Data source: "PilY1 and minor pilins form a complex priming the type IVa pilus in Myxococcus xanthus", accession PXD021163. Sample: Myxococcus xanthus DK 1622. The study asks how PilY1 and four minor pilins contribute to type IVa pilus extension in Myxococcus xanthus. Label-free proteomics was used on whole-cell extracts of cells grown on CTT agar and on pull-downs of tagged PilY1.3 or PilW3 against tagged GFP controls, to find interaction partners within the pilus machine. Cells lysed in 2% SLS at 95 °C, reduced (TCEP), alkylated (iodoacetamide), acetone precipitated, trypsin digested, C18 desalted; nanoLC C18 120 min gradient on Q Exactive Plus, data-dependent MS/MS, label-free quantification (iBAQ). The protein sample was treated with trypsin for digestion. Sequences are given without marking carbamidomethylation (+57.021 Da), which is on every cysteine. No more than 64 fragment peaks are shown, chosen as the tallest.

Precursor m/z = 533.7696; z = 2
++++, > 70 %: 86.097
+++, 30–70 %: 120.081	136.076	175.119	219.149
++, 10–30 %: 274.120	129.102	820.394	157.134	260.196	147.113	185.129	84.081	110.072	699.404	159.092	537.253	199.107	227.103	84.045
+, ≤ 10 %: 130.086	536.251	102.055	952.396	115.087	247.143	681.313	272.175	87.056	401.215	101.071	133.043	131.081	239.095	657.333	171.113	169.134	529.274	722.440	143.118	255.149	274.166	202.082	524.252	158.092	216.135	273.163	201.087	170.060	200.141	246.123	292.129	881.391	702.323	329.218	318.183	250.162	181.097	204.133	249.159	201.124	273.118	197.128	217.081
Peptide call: FVYQQPER
Confidence: 0.99
Other possibilities: n/a
Mods: none; Cleavages seen: 5 of 7; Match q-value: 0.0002; Taxon: Myxococcus xanthus; Neutral mass: 1065.525 Da
Fragment assignments: Imm-E-H2O at 84.045; Imm-Q at 101.071; Imm-E at 102.055; Imm-F at 120.081; Imm-Y at 136.076; y1-NH3 at 158.092; y1 at 175.119; a2 at 219.149; b2 at 247.143; y3 at 401.215; y4 at 529.274; y5 at 657.333; y6 at 820.394